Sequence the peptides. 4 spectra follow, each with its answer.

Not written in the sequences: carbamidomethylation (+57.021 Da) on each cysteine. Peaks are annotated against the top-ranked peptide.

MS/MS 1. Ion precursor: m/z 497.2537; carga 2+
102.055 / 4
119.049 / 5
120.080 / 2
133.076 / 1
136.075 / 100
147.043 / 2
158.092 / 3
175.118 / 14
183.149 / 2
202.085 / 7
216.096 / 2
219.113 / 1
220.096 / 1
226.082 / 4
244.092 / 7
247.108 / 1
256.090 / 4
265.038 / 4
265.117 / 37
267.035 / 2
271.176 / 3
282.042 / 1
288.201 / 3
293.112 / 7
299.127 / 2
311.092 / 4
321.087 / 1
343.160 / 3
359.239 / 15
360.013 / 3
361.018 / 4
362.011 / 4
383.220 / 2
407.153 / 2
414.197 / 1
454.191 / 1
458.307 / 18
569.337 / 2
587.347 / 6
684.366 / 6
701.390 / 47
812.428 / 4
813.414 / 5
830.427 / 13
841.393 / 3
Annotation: immonium Y = 136.075, y6 = 701.390, a2 = 265.117, y4 = 458.307, y3 = 359.239, y1 = 175.118, y7 = 830.427, b2 = 293.112, int(EN) = 244.092, y6-NH3 = 684.366, y5 = 587.347, y7-NH3 = 813.414, y7-H2O = 812.428, immonium E = 102.055, int(EN-H2O) = 226.082, y2-NH3 = 271.176, int(NEV) = 343.160, y1-NH3 = 158.092, y2 = 288.201, b3 = 407.153, y5-H2O = 569.337, int(EN-CO) = 216.096, int(NEVA) = 414.197
Sequences that fit:
1) YENEVALR (0.99)

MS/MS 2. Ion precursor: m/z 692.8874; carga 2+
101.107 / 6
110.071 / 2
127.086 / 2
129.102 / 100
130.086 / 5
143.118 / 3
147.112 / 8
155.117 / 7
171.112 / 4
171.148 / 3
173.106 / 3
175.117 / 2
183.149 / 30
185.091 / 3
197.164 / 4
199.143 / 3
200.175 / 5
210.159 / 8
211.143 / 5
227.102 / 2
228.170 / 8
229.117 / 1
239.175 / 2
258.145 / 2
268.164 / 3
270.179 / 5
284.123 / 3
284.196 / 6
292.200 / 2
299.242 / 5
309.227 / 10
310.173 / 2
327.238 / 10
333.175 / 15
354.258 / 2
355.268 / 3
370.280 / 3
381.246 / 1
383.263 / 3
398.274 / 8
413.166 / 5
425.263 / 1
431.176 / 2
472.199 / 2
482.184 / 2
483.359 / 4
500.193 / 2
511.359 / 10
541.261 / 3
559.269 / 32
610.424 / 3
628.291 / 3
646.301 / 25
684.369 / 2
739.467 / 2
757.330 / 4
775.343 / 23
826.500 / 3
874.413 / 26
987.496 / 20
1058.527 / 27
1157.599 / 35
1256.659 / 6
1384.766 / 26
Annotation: y1-H2O = 129.102, y11 = 1157.599, y5 = 559.269, y10 = 1058.527, y8 = 874.413, parent = 1384.766, y6 = 646.301, y7 = 775.343, y9 = 987.496, y3 = 333.175, b3 = 327.238, b3-H2O = 309.227, b5 = 511.359, b2-H2O = 210.159, b4 = 398.274, b2 = 228.170, y1 = 147.112, int(VAL) = 284.196, y12 = 1256.659, a1 = 101.107, a3 = 299.242, int(VVA) = 270.179, y1-NH3 = 130.086, int(PEGE) = 413.166, b2-NH3 = 211.143, a2 = 200.175, int(VA) = 171.112, y7-H2O = 757.330, int(VVAL) = 383.263, b6 = 610.424, int(VV) = 199.143, int(VV-CO) = 171.148, b8 = 826.500, y5-H2O = 541.261, y6-H2O = 628.291, a4 = 370.280, int(VA-CO) = 143.118, int(SP) = 185.091, int(PEG) = 284.123, int(PE) = 227.102, parent-NH3^2+ = 684.369, y2-H2O = 258.145, b7 = 739.467, int(VE) = 229.117, b4-NH3 = 381.246
Sequences that fit:
1) KVVALVESPEGEK (0.99)

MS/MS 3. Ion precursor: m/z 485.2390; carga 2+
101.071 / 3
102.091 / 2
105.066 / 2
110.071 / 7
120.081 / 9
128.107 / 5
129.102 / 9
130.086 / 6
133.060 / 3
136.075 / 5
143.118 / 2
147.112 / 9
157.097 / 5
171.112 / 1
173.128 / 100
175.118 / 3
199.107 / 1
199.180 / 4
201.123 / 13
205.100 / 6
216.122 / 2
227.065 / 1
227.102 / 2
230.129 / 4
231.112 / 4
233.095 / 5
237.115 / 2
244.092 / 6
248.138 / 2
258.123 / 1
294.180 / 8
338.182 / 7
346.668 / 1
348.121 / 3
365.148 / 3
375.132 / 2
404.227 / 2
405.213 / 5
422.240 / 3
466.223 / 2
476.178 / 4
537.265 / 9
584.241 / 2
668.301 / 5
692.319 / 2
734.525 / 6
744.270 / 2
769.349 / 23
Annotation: a2 = 173.128, y6 = 769.349, b2 = 201.123, immonium F = 120.081, y1-H2O = 129.102, y4 = 537.265, y1 = 147.112, y2 = 294.180, int(DQ) = 244.092, y1-NH3 = 130.086, int(TM-CO) = 205.100, y5 = 668.301, y3-NH3 = 405.213, int(TM) = 233.095, int(TMDQ) = 476.178, int(TMD) = 348.121, immonium Q = 101.071, y3 = 422.240, int(MDQ) = 375.132, y3-H2O = 404.227
Sequences that fit:
1) SITMDQFK (0.95)

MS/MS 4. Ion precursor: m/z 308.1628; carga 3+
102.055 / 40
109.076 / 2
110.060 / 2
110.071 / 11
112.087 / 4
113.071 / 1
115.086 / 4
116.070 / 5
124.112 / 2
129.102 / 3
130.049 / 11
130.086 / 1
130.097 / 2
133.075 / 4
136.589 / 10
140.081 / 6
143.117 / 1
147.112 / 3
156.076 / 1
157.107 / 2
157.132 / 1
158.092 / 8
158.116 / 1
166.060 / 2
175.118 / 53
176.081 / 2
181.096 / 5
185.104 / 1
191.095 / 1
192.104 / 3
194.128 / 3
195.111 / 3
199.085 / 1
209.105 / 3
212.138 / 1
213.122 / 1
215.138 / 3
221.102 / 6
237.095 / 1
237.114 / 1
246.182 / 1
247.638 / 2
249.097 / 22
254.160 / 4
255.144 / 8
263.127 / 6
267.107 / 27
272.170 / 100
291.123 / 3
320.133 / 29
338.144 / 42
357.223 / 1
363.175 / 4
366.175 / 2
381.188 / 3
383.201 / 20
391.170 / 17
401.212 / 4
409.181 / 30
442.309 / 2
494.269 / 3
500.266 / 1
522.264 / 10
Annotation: y2 = 272.170, y1 = 175.118, b3 = 338.144, a1 = 102.055, b4 = 409.181, b3-H2O = 320.133, b2 = 267.107, b2-H2O = 249.097, y3-H2O = 383.201, b4-H2O = 391.170, immonium H = 110.071, y2^2+ = 136.589, b5 = 522.264, y1-NH3 = 158.092, y2-NH3 = 255.144, y3 = 401.212, immonium R-NH3 = 112.087, y2-H2O = 254.160, y3-H2O^2+ = 192.104, a4 = 381.188, a5 = 494.269, y1-H2O = 157.107
Sequences that fit:
1) EHAALEPR (0.90)

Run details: The sample originates from Saccharomycopsis capsularis. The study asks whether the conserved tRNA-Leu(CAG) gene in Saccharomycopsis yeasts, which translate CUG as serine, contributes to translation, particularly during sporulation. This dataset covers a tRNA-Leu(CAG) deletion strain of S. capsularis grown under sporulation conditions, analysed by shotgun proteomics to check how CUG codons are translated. Proteins were subjected to digestion with trypsin. Measured on Q Exactive. These are deconvoluted peaks, so an ion of higher charge, the precursor included, can appear at its 1+ m/z.